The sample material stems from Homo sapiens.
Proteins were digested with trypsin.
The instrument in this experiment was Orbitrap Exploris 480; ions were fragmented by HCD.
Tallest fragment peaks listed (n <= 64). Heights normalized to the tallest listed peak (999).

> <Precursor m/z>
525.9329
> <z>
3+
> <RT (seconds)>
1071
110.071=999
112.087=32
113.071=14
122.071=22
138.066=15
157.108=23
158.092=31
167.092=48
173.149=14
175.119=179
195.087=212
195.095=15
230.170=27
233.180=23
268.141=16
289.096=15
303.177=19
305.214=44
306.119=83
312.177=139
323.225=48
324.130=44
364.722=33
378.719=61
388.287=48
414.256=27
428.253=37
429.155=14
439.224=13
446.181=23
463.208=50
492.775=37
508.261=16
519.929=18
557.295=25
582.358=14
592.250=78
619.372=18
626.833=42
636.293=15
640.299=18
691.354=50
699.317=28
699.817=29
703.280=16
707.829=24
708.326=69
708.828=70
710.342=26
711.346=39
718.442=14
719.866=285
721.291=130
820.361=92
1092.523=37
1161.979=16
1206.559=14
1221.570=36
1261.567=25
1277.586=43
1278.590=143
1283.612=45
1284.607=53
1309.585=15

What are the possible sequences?
  HGEK(+304.21)VEEC(+57.02)QR, probability 99%

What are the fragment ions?
ion	m/z
Imm-H	110.071
y9++	719.866
b2	195.087
y1	175.119
y5	721.291
y6	820.361
b3-H2O	306.119
y4	592.250
b4++	378.719
y3	463.208
y8++	691.354
a2	167.092
b3	324.130
whole tag	305.214
y7++	626.833
b5++	428.253
b6++	492.775
Imm-R-NH3	112.087
y1-NH3	158.092
b7++	557.295
y3-NH3	446.181
y1-H2O	157.108
y2	303.177
precursor-H2O+++	519.929
internal-GEK(+304.21)	619.372
y5-H2O	703.280
internal-C(+57.02)Q	289.096
internal-GEK(+304.21)V	718.442